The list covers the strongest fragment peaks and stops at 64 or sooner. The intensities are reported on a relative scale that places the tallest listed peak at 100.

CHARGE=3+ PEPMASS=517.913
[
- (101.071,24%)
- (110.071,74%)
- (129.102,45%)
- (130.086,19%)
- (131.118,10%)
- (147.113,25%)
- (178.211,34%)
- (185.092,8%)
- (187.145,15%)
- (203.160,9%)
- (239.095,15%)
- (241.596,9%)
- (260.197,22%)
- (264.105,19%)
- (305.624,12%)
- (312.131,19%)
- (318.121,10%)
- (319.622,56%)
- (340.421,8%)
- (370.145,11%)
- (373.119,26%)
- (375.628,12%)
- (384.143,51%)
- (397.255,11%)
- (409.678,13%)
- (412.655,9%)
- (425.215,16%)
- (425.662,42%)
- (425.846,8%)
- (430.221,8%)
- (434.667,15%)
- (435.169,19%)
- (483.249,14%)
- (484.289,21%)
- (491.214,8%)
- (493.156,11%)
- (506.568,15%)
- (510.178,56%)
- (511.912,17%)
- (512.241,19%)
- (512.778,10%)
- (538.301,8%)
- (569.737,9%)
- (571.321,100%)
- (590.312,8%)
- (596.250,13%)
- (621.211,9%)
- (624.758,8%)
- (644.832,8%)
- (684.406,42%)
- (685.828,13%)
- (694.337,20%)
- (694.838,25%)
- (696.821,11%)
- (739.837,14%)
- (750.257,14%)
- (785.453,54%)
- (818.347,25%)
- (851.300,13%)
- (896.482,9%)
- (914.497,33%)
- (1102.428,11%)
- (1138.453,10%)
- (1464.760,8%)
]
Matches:
#1 (ac)-ANMT(ph)NLTISSHIK, probability 0.99
Mods: acetylation on the N-terminus and phosphorylation on T4 | Theoretical neutral mass: 1550.7164 Da | Share of listed intensity explained: 40% | Bonds covered: 7 of 12 | Order not shown by the fragments: A1-L6
Fragment matches:
  110.071 imm(H)
  129.102 y1-H2O+
  130.086 y1-NH3+
  147.113 y1+
  260.197 y2+
  312.131 int. SSH
  397.255 y3+
  425.215 int. ISSH
  484.289 y4+
  511.912 parent-H2O+++
  512.241 parent-NH3+++
  571.321 y5+
  684.406 y6+
  750.257 b6-NH3+
  785.453 y7+
  851.300 b7-NH3+
  1138.453 b10-NH3+

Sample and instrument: organism=Borreliella burgdorferi. Sample details: run type: fraction series; strain: B31-5A4; extract: total proteome, high pH reversed-phase fractionation; fraction: fraction 14.